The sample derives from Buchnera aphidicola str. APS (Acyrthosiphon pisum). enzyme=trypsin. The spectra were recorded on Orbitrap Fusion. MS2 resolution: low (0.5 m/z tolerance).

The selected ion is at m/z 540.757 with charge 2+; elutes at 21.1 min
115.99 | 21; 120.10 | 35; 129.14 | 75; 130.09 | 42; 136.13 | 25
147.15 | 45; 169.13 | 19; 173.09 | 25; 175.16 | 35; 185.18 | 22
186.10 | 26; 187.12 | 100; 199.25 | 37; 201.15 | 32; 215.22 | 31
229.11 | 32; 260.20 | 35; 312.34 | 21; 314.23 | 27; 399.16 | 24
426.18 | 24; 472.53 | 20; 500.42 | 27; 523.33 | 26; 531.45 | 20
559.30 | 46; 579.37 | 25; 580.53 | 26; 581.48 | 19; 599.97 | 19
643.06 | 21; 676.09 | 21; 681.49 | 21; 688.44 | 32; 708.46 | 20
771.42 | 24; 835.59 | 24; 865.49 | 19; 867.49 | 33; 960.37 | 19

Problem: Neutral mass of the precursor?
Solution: Take the m/z, subtract 1.00728, multiply what remains by 2, and you get 1079.499 Da.

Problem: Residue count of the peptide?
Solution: Residue count: 9.

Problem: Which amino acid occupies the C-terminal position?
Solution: Lysine [K].

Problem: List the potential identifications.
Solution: MNM(+15.99)EDAILK 0.99

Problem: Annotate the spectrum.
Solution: y1-H2O (129.14), y1 (147.15), b2-NH3 (229.11), y2 (260.20), y5 (559.30), y6 (688.44), y7 (835.59)

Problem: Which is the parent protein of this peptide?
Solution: Flagellar biosynthetic protein FliP (fliP, P57184), residues 255 to 263.

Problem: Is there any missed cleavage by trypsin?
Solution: Missed cleavages: none.